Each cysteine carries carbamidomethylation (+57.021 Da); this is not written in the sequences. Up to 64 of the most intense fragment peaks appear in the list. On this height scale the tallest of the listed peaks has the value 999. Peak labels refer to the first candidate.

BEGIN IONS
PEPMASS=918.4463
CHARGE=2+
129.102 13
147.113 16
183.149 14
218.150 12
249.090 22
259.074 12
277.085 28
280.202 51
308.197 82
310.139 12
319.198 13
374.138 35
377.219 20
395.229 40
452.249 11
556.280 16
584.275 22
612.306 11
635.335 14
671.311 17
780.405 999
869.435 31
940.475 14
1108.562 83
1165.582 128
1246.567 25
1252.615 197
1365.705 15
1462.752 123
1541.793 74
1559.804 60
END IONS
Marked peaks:
129.102,y1-H2O
147.113,y1
218.150,y2
249.090,a2
259.074,b2-H2O
277.085,b2
308.197,PPI internal
310.139,b3-CH4SO
319.198,y3
374.138,b3
395.229,PPIS internal
452.249,PPISG internal
556.280,a5
584.275,b5
635.335,y7
671.311,b6
780.405,y17^2
869.435,y9
940.475,y10
1108.562,y12
1165.582,y13
1252.615,y14
1365.705,y15
1462.752,y16
1541.793,y17-H2O
1559.804,y17
Best match: M[Oxidation]EPPISGPAASFGTSATAK
Assignment confidence: almost certain
Modified residues: oxidation on M1
Formula: C79H126N20O28S
Theoretical neutral mass: 1834.8771 Da
Explained intensity: 95%
Backbone bonds with an ion: 12 of 18
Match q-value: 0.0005
Precursor neutral mass: 1834.878 Da

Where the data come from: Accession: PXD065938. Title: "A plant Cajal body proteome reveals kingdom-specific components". Sample from Nicotiana benthamiana. Sample details: material: leaf nuclear fractions and isolated Cajal bodies; extract: fluorescence-activated sorted nuclei and particles, crosslink reversed; method: label-free, Orbitrap Exploris 480, top20 HCD; pooled peak list. Proteolytic enzyme: trypsin. These are deconvoluted peaks, so an ion of higher charge, the precursor included, can appear at its 1+ m/z.